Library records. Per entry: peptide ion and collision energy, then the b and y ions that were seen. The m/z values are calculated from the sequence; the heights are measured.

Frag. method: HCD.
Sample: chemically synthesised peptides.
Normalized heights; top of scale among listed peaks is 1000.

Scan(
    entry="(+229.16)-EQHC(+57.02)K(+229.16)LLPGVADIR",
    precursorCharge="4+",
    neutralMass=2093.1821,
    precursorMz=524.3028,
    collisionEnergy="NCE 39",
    mz=np.array([175.119,288.203,312.669,359.213,364.208,381.211,392.684,403.230,418.906,456.600,474.267,487.271,571.313,573.336,624.330,627.855,630.357,684.397,727.410,840.494]),
    intensity=np.array([130,710,150,90,60,1000,270,20,420,40,30,140,110,20,70,90,70,40,260,10]),
    ion=["y1","y2","b3++","b1","y7++","b5+++","b4++","y3","b6+++","b7+++","y4","b2","b5++","y5","b3","b6++","y6","b7++","y7","y8"]
)

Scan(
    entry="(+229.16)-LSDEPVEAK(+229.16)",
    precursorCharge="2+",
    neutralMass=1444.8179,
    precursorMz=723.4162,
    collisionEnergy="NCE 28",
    mz=np.array([343.254,376.276,386.742,430.286,447.313,545.313,576.355,674.356,771.409,772.477,870.477,901.519,999.520,1016.546,1070.557,1103.578]),
    intensity=np.array([380,220,20,110,380,1000,140,490,20,540,70,460,170,50,50,170]),
    ion=["b1","y1","y5++","b2","y2","b3","y3","b4","b5","y5","b6","y6","b7","y7","b8","y8"]
)

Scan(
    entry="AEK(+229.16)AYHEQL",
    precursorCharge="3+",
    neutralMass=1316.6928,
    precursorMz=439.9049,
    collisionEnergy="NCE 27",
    mz=np.array([132.102,201.087,279.676,389.203,465.256,526.262,529.777,558.345,559.314,593.806,623.835,689.325,760.362,792.445]),
    intensity=np.array([260,560,420,40,290,90,560,170,740,1000,150,100,230,50]),
    ion=["y1","b2","b3++","y3","b6++","y4","b7++","b3","y7++","b8++","y8++","y5","y6","b5"]
)

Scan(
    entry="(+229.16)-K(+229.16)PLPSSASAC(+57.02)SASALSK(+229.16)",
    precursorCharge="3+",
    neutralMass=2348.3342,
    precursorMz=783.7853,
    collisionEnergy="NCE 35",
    mz=np.array([294.218,342.744,376.276,399.286,447.812,463.308,491.328,534.845,570.363,576.392,587.428,613.879,647.429,649.398,729.413,734.461,772.929,776.896,797.565,805.498,808.448,851.964,887.482,892.530,944.024,981.650,987.540,1052.561,1068.682,1123.598,1139.719,1210.630,1226.751,1281.667,1297.788,1368.699,1457.819,1552.784,1762.921]),
    intensity=np.array([100,40,560,340,20,920,200,440,560,680,640,1000,560,540,480,920,340,60,300,460,200,200,80,560,40,40,40,420,80,180,120,180,120,60,160,40,20,60,20]),
    ion=["b1++","b2++","y1","b3++","b4++","y2","b5++","b6++","b7++","y3","b1","b8++","y4","b9++","b10++","y5","b11++","y14++","b3","y6","b12++","b13++","b14++","y7","b15++","b5","b16++","y8","b6","y9","b7","y10","b8","y11","b9","y12","b10","y14","y16"]
)

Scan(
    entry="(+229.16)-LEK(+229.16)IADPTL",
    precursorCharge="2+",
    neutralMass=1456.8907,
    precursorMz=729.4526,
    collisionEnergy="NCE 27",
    mz=np.array([330.202,471.823,472.297,507.342,564.855,613.381,663.905,1128.703]),
    intensity=np.array([40,10,10,20,1000,10,50,30]),
    ion=["y3","b4++","b2","b5++","b6++","b7++","b8++","b6"]
)

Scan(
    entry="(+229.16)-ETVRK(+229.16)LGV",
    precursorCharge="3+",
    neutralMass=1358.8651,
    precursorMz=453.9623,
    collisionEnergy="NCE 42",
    mz=np.array([118.086,175.108,288.192,358.219,359.213,401.279,450.813,460.260,501.337,559.329,645.450,715.430]),
    intensity=np.array([143,232,36,286,571,89,54,1000,393,339,232,232]),
    ion=["y1","y2","y3","b4++","b1","y5++","y6++","b2","y7++","b3","y4","b4"]
)

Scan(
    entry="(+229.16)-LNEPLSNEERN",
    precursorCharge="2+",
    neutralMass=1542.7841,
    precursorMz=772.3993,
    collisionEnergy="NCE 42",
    mz=np.array([289.162,343.254,418.204,457.297,586.340,683.393,706.373,796.477,883.509,958.459,1087.501,1201.544]),
    intensity=np.array([300,570,440,570,1000,230,160,200,200,540,110,210]),
    ion=["y2","b1","y3","b2","b3","b4","b10++","b5","b6","y8","y9","y10"]
)

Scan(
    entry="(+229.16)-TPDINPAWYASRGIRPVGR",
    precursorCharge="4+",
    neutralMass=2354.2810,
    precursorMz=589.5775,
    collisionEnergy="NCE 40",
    mz=np.array([175.119,232.140,331.218,377.738,411.239,428.262,473.265,529.295,534.823,543.298,567.310,605.004,616.355,643.349,656.382,675.700,709.394,744.913,770.425,793.439,850.461,867.477,886.470,907.003,938.514,964.521,1013.042]),
    intensity=np.array([120,20,310,20,50,150,50,220,40,1000,40,40,90,20,300,80,150,50,460,150,50,10,30,20,50,30,10]),
    ion=["y1","y2","b1","y7++","y11+++","y4","y12+++","y14+++","y10++","b3","y15+++","y16+++","y11++","b15+++","b4","b16+++","y12++","y13++","b5","y14++","y15++","b6","b14++","y16++","b7","b15++","y18++"]
)

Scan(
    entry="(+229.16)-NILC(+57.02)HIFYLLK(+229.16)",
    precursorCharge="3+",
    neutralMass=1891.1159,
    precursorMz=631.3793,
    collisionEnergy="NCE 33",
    mz=np.array([376.276,434.239,489.360,490.781,564.315,570.381,602.444,645.847,702.389,730.412,765.507,867.471,912.576,1025.660]),
    intensity=np.array([320,1000,330,520,310,90,260,250,60,320,340,140,520,70]),
    ion=["y1","b5++","y2","b6++","b7++","b3","y3","b8++","b9++","b4","y4","b5","y5","y6"]
)

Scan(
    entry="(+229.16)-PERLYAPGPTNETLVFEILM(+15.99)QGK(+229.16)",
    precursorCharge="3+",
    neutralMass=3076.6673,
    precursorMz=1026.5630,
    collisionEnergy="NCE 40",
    mz=np.array([306.687,376.276,433.297,444.761,456.266,480.279,528.806,557.316,561.356,612.367,656.367,708.391,713.388,725.451,777.909,821.475,828.433,884.975,888.514,934.509,959.551,1008.044,1063.602,1072.565,1113.625,1210.670,1425.769,1554.811]),
    intensity=np.array([30,580,660,60,70,80,80,140,530,60,140,210,440,70,870,130,1000,520,240,390,540,90,80,200,160,80,60,60]),
    ion=["b3++","y1","y2","b5++","b2","b6++","b7++","b8++","y3","b3","b10++","y4","b11++","b4","b12++","y5","b13++","b14++","b5","b15++","b6","b16++","y7","b17++","b8","y8","b11","b12"]
)

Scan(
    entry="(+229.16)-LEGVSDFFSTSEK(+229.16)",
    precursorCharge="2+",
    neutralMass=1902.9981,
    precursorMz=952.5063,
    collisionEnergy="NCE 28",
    mz=np.array([343.254,376.276,472.297,505.318,529.318,592.350,628.387,693.398,715.419,780.430,830.446,927.498,977.514,1074.567,1124.583,1189.594,1211.615,1276.626,1312.662,1375.694,1399.694,1432.716,1528.737,1561.758]),
    intensity=np.array([460,540,590,160,300,290,460,220,170,390,1000,280,300,750,240,170,130,560,80,90,70,450,200,350]),
    ion=["b1","y1","b2","y2","b3","y3","b4","y4","b5","y5","b6","y6","b7","y7","b8","y8","b9","y9","b10","y10","b11","y11","b12","y12"]
)

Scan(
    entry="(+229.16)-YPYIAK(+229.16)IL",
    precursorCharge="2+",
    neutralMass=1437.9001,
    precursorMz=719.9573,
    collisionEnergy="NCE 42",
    mz=np.array([393.234,490.286,597.868,602.444,653.350,673.481,766.434,786.565,837.471,949.628,1046.681]),
    intensity=np.array([1000,90,110,200,220,330,140,140,110,60,260]),
    ion=["b1","b2","b6++","y3","b3","y4","b4","y5","b5","y6","y7"]
)